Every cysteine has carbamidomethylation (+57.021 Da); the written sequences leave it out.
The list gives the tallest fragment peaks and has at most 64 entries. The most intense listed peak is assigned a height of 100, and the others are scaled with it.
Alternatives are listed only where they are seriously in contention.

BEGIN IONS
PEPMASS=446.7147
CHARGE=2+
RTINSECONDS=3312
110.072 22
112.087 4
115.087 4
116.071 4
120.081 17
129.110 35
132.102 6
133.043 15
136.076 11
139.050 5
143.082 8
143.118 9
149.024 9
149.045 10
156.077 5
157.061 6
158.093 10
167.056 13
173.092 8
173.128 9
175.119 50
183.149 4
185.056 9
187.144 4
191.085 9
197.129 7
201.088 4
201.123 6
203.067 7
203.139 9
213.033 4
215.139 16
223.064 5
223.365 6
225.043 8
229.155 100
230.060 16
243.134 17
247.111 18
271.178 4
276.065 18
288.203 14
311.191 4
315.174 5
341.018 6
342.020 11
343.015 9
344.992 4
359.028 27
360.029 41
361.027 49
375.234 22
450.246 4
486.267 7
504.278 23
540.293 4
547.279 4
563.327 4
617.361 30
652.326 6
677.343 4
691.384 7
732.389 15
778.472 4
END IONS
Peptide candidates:
1) CDLESLR | 99%
Modified residues: only the fixed ones | Matched intensity: 25% | Bonds covered: 6 of 6 | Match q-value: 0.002 | Protein: Glial fibrillary acidic protein (GFAP, P14136) | Residues: 294-300 | Measured neutral mass: 891.415 Da | Peptide ends: one end was not made by the enzyme | Stretches of unproven order: none
Labelled peaks: {"y_1+": 175.119, "y_2+": 288.203, "y_3+": 375.234, "y_4+": 504.278, "y_5+": 617.361, "y_6+": 732.389, "b_2+": 276.065, "y_1-NH3+": 158.093, "y_2-NH3+": 271.178, "y_4-H2O+": 486.267, "a_1+": 133.043, "immonium R-NH3": 112.087}

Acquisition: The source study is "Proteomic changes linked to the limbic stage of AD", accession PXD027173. The origin of the sample is Homo sapiens. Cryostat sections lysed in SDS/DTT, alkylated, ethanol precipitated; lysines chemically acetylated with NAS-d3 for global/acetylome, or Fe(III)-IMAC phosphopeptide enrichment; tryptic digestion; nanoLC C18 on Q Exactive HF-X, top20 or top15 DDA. Conditions of this sample: material: brain tissue, entorhinal cortex; clinical group: Alzheimer's disease (Braak stage III-IV); extract: NAS-d3 chemical acetylation, unenriched peptides (global proteome and acetylome). Peptides were produced with trypsin as the protease. Note that fragmentation was by HCD.